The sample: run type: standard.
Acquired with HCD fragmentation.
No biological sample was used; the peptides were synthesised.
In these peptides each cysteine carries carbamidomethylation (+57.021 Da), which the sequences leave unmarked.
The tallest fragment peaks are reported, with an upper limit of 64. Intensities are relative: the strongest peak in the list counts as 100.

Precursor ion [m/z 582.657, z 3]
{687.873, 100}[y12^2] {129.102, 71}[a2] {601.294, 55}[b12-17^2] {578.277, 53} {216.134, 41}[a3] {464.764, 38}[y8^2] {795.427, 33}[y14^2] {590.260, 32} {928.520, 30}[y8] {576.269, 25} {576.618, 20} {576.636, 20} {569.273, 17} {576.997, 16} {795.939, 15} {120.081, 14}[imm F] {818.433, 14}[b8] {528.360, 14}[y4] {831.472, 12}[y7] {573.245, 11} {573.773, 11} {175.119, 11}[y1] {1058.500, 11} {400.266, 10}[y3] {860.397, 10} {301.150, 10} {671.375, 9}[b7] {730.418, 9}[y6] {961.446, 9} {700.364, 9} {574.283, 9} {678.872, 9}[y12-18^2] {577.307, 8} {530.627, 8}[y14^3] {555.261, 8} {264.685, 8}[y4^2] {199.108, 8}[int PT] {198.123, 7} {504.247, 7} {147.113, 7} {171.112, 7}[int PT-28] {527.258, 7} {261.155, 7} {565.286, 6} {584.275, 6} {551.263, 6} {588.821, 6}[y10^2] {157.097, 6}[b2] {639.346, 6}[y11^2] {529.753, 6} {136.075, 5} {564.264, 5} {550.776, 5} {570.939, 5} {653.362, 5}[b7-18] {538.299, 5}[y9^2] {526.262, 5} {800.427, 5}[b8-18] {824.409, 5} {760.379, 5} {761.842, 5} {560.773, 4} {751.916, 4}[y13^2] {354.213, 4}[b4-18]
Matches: {"GVSKPTTFPTSDKPKR": "99%"}
Calculated mass: 1744.9472 Da
Intensity explained: 58%
Order taken from the database: G1-V2, S11-D12, P14-K15